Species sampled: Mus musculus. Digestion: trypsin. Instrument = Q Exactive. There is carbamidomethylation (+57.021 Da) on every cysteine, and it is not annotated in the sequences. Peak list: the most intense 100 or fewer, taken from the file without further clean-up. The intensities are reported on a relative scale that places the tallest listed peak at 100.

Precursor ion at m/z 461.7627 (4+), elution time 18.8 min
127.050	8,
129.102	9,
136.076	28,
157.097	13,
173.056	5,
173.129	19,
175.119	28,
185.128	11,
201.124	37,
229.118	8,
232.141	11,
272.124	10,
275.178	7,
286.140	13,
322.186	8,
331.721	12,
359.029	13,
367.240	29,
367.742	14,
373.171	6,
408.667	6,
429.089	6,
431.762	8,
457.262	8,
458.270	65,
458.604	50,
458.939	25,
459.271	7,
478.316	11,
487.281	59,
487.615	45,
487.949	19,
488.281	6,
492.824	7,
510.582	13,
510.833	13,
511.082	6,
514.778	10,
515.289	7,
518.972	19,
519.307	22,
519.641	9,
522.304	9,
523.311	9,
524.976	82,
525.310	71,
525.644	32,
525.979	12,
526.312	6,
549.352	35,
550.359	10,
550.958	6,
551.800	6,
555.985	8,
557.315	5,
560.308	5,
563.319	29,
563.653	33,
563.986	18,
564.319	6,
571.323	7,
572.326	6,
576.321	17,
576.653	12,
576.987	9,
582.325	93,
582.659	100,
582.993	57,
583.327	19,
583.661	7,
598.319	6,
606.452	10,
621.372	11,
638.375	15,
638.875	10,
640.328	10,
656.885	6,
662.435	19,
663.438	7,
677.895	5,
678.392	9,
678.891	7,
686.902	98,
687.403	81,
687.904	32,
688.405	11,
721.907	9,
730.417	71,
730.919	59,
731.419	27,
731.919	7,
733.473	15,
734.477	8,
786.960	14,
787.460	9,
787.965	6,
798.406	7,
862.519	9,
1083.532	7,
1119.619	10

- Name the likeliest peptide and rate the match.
  VGDLSPK(me2)QEEALAK(me2)FR, probability 0.90

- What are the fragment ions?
  y1 175.119 | y2 322.186 | y3 478.316 | y4 549.352 | y4^2 275.178 | y5 662.435 | y5^2 331.721 | y6 733.473 | y6^2 367.240 | y7 862.519 | y7^2 431.762 | y9 1119.619 | y9^2 560.308 | y10^2 638.375 | y11^2 686.902 | y11^3 458.270 | y12^2 730.417 | y12^3 487.281 | y13^2 786.960 | y13^3 524.976 | y14^3 563.319 | y15^3 582.325 | b2 157.097 | b3 272.124 | b15^3 557.315 | y9-NH3^2 551.800 | y11-H2O^2 677.895 | y11-NH3^2 678.392 | y12-NH3^2 721.907 | a2 129.102 | p-H2O^4 457.262 | GD internal 173.056 | LS-CO internal 173.129 | AL internal 185.128 | LS internal 201.124 | DL internal 229.118 | GDL internal 286.140 | GDLS internal 373.171 | PK(me2)QEE internal 640.328 | y6^2 M+1 367.742 | y11^3 M+1 458.604 | y11^3 M+2 458.939 | y11^3 M+3 459.271 | y12^3 M+1 487.615 | y12^3 M+2 487.949 | y12^3 M+3 488.281 | y13^3 M+1 525.310 | y13^3 M+2 525.644 | y13^3 M+3 525.979 | y4 M+1 550.359 | y14^3 M+1 563.653 | y14^3 M+2 563.986 | y14^3 M+3 564.319 | y15^3 M+1 582.659 | y15^3 M+2 582.993 | y15^3 M+3 583.327 | y10^2 M+1 638.875 | y5 M+1 663.438 | y11-NH3^2 M+1 678.891 | y11^2 M+1 687.403 | y11^2 M+2 687.904 | y11^2 M+3 688.405 | y12^2 M+1 730.919 | y12^2 M+2 731.419 | y12^2 M+3 731.919 | y6 M+1 734.477 | y13^2 M+1 787.460 | y13^2 M+2 787.965

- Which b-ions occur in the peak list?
  b2, b3 and b15.

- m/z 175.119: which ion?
  The peak at m/z 175.119 is assigned to y1, which represents the last residue (R), charge 1+.

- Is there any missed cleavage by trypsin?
  No site was missed.